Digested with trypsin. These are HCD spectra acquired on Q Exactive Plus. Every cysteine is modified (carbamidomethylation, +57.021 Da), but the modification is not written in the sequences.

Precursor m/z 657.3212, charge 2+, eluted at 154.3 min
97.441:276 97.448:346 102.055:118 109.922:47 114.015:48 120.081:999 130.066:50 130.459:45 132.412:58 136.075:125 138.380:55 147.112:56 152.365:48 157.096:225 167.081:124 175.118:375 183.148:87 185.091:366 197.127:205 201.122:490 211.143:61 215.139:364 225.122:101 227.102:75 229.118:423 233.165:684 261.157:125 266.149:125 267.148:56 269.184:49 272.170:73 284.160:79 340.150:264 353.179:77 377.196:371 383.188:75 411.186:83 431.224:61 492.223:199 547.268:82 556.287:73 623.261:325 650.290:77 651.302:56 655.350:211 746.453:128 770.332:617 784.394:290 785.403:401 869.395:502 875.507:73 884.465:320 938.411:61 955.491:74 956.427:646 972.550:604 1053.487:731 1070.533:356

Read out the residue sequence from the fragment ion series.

The precursor ion at m/z 657.3212 carries charge 2+, so its neutral mass is 1312.628 Da.

y series, read from the C-terminus, starting from water plus a proton (19.018):
y1 175.118: +156.100 = R
y3 377.196: +202.078 = maybe A + M, or D + S, or T + T; order not shown
y4 492.223: +115.027 = D
y5 623.261: +131.038 = M
y6 770.332: +147.071 = F
y7 869.395: +99.063 = V
y8 956.427: +87.032 = S
y9 1053.487: +97.060 = P
End of the y ladder to MH+: 260.15 = maybe F + L/I; order not shown

That gives (260.15 Da)PSVFMD(202.078 Da)R; these steps do not settle the rest.

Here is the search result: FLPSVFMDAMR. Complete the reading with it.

260.15 Da is FL, whose residues add up to 260.152.
202.078 Da is AM, whose residues add up to 202.078.
Total: 1312.631 Da calculated, 1312.628 Da from the precursor.

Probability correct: 0.99
Peak labels: {"y1": 175.118, "y3": 377.196, "y4": 492.223, "y5": 623.261, "y6": 770.332, "y7": 869.395, "y8": 956.427, "y9": 1053.487, "b2": 261.157, "y8-H2O": 938.411, "a2": 233.165, "PS-CO internal": 157.096, "PS-H2O internal": 167.081, "LP-CO internal": 183.148, "PS internal": 185.091, "LP internal": 211.143, "PSV-H2O internal": 266.149, "PSV internal": 284.160, "PSVF internal": 431.224, "F immonium": 120.081}